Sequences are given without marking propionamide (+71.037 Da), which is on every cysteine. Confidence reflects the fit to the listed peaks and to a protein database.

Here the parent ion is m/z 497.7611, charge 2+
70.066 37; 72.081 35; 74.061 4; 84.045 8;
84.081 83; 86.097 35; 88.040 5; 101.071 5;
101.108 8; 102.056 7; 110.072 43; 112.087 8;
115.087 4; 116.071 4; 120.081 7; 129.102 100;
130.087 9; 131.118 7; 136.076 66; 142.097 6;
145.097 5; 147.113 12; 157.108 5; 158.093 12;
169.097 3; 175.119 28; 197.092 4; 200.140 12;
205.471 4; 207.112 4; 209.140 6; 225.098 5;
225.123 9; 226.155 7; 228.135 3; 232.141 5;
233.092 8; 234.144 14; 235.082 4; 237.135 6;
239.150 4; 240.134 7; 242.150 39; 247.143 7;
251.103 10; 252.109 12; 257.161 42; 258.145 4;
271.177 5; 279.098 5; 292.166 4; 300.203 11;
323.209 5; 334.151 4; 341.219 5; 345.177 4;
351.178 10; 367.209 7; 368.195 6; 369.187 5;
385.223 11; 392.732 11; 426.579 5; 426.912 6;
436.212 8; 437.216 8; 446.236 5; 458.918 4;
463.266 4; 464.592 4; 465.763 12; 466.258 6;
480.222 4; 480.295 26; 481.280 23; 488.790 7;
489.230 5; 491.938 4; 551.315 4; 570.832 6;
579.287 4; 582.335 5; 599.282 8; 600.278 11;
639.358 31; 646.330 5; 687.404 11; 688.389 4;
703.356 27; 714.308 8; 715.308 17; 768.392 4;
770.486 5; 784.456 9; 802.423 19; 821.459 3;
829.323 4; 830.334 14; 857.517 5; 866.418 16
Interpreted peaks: 70.066 (imm. P), 72.081 (imm. V), 84.045 (imm. Q-NH3), 84.081 (imm. K-NH3), 101.071 (imm. Q), 101.108 (a(1)+), 112.087 (imm. R-NH3), 136.076 (imm. Y), 157.108 (y(1)-H2O+), 158.093 (y(1)-NH3+), 175.119 (y(1)+), 292.166 (b(2)+), 446.236 (b(4)+), 465.763 (precursor-CH4SO++), 582.335 (y(5)-CH4SO+), 639.358 (y(6)-CH4SO+), 646.330 (y(5)+), 703.356 (y(6)+), 802.423 (y(7)-CH4SO+), 866.418 (y(7)+)
Call: KYGPVM(+15.99)QR [very strong]
Monoisotopic mass: 993.5066 Da; Share of listed intensity explained: 35%; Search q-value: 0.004; Protein match: Nck-associated protein 1 (NCKAP1, Q9Y2A7); Protein positions: 421-428; Order not fixed by the main ion series: V5-Q7

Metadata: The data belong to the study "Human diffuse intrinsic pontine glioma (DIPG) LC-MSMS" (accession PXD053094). Derived from Homo sapiens. enzyme=trypsin. Instrument: Q Exactive HF, HCD.